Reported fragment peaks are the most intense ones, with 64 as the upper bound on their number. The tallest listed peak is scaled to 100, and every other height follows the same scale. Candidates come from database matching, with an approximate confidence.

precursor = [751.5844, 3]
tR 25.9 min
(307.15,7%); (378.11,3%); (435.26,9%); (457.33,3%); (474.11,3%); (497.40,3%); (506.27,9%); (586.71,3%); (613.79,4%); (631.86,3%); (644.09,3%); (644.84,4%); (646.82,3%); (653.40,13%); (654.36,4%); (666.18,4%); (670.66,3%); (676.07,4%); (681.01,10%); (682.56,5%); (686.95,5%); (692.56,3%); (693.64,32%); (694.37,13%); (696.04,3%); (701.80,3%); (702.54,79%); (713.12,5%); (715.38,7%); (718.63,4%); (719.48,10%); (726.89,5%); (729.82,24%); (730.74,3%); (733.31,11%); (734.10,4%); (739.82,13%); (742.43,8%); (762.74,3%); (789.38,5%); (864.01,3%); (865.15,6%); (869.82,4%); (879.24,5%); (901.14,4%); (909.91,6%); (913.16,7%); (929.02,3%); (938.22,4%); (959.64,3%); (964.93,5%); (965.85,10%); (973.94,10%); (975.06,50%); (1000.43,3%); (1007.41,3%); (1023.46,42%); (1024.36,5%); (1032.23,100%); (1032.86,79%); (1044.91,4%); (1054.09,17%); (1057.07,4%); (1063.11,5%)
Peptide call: (ac)-M(ox)DPNC(cam)SC(cam)ASDGSC(cam)SC(cam)AGAC(cam)K
How sure: firm
Mods: acetylation on the N-terminus, oxidation on M1, carbamidomethylation on C5, carbamidomethylation on C7, carbamidomethylation on C13, carbamidomethylation on C15 and carbamidomethylation on C19
Calculated mass: 2251.7367 Da
Bond coverage: 10 of 19
Observed mass: 2251.731 Da
Ions assigned: [(307.15, "y2 +C(cam)K"), (378.11, "y3 +A"), (435.26, "y4 +G"), (506.27, "y5 +A"), (1000.43, "y9"), (586.71, "y11++ +DG"), (789.38, "y15++"), (975.06, "y18++ +PNC(cam)"), (1032.23, "y19++ +D"), (973.94, "b18++"), (1054.09, "b19++ +C(cam)"), (965.85, "y18-H2O++"), (1023.46, "y19-H2O++")]

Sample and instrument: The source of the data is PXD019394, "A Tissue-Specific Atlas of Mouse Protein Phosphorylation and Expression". Source organism: Mus musculus. Sample details: run type: fraction series; material: testis; extract: phosphopeptides, SCX-IMAC enrichment; fraction: 3. Protein cleavage by trypsin. Mass spectrometer: LTQ Orbitrap. Fragmentation method: CID. MS2 resolution: low (0.5 m/z tolerance).